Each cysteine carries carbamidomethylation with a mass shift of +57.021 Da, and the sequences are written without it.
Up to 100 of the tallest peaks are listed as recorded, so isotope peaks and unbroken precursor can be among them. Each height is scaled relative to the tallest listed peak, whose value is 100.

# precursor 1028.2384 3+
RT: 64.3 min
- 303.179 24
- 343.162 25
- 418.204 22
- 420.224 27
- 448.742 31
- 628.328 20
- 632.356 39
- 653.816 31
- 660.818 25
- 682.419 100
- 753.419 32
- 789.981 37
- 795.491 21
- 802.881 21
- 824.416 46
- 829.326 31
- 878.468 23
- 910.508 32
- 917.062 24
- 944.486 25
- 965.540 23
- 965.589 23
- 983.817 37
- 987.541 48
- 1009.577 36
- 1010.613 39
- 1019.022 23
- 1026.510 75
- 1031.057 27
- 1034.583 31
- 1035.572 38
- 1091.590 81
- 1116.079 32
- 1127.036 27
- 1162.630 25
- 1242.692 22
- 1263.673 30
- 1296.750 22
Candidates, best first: {"VQDLLLLDVTPLSLGLETAGGVM[Oxidation]TTLIQR": 0.90}
Mods: oxidation on M23; Chemical formula: C136H236N34O44S; Precursor mass error: -2.0 ppm; Bond coverage: 12 of 28; Organism: Arabidopsis thaliana; Neutral mass: 3081.693 Da
Annotated peaks:
303.179,y(2)
878.468,y(7)
1034.583,y(9)
1091.590,y(10)
1162.630,y(11)
1263.673,y(12)
753.419,y(14) 2+
343.162,b(3)
682.419,b(6)
795.491,b(7)
910.508,b(8)
1009.577,b(9)

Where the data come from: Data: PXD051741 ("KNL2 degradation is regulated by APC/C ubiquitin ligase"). Sample source (organism): Arabidopsis thaliana. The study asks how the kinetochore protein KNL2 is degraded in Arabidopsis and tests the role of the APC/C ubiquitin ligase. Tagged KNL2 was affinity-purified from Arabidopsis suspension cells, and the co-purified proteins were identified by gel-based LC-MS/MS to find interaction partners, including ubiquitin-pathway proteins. Sample conditions: extract: IgG bead affinity purification, in-gel tryptic digest. Peptides were generated by digestion with trypsin. Acquisition was done on maXis.